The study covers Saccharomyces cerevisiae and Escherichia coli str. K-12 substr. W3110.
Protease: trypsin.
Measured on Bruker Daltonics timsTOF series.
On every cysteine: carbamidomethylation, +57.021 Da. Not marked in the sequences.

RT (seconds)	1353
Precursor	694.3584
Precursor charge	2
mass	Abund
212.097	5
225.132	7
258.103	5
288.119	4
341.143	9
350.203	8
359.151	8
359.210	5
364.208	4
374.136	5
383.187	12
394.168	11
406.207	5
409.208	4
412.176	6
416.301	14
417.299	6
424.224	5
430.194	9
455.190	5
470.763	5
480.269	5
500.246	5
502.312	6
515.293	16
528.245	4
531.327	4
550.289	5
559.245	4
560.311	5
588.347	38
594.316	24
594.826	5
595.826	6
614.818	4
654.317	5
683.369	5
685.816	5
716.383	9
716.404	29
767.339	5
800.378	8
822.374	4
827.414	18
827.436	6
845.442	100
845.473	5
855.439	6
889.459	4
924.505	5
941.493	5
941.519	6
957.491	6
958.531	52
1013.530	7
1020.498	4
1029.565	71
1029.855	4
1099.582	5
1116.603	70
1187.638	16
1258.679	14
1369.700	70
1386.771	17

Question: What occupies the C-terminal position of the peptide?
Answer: It is arginine (R).

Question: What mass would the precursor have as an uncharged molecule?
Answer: The neutral mass is 1386.702 Da, from (m/z − 1.00728) × 2.

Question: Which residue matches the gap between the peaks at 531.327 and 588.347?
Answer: Subtraction gives 57.020, which matches the residue mass of glycine (G) (57.021).

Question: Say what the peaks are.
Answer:
| m/z | ion |
|---|---|
| 845.442 | y7+ |
| 1029.565 | y9+ |
| 1116.603 | y10+ |
| 958.531 | y8+ |
| 588.347 | y5+ |
| 716.404 | y6+ |
| 594.316 | y11++ |
| 1187.638 | y11+ |
| 515.293 | y9++ |
| 1258.679 | y12+ |
| 416.301 | y3+ |
| 430.194 | b5+ |
| 341.143 | b4-H2O+ |
| 800.378 | b8+ |
| 359.151 | b4+ |
| 412.176 | b5-H2O+ |
| 827.436 | y7-H2O+ |
| 1099.582 | y10-NH3+ |
| 941.493 | y8-NH3+ |
| 654.317 | b7-H2O+ |
| 470.763 | y8-H2O++ |
| 550.289 | y10-NH3++ |
| 531.327 | y4+ |

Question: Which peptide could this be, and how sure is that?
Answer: EAASALEQGDLKR
Est. probability: 0.99

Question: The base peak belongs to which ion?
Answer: The signal at m/z 845.442 is annotated y7+: the last 7 residues (EQGDLKR), charge 1+.

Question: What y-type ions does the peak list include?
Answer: y3, y4, y5, y6, y7, y8, y9, y10, y11 and y12.

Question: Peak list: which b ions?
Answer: b4, b5 and b8.

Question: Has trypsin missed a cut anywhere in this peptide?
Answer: It contains 1, located after K12.